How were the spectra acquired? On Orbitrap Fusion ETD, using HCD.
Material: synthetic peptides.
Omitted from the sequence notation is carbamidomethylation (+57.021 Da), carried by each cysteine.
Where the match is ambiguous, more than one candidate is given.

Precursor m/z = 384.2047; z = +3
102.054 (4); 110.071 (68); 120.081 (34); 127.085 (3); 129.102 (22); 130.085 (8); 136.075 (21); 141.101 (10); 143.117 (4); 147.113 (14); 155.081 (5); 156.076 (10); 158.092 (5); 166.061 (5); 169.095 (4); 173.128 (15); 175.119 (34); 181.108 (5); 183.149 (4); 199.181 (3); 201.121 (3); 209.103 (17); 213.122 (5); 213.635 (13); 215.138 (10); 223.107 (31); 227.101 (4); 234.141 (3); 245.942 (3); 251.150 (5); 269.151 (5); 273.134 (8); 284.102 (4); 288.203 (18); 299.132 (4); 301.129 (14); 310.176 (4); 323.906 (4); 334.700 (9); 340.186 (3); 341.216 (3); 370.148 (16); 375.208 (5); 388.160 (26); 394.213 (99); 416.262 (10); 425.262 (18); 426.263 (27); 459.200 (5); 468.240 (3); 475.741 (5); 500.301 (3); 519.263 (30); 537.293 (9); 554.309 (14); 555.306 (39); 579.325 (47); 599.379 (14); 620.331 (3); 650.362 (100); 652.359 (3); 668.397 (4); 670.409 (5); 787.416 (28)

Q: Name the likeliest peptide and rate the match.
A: LSYHAYQLR - 0.99

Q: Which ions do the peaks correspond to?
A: 650.36 [y5], 394.21 [y6(2+)], 110.07 [Imm-H], 579.33 [y4], 175.12 [y1], 519.26 [y8(2+)], 787.42 [y6], 388.16 [int(SYH)], 136.08 [Imm-Y], 288.20 [y2], 209.10 [int(HA)], 370.15 [int(SYH-H2O)], 173.13 [a2], 301.13 [int(YH)], 416.26 [y3], 273.13 [int(YH-CO)], 475.74 [y7(2+)], 459.20 [int(SYHA)], 158.09 [y1-NH3], 181.11 [int(HA-CO)], 201.12 [b2]

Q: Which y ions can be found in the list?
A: y1, y2, y3, y4, y5, y6, y7 and y8.

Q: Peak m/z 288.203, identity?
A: m/z: 288.203 | Ion: y2 | Description: the last 2 residues (LR), charge 1+

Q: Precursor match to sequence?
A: Since the calculated m/z is 384.2050, the error works out to -0.7 ppm.

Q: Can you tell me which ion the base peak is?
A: That's y5 at m/z 650.362, in other words the last 5 residues (AYQLR), charge 1+.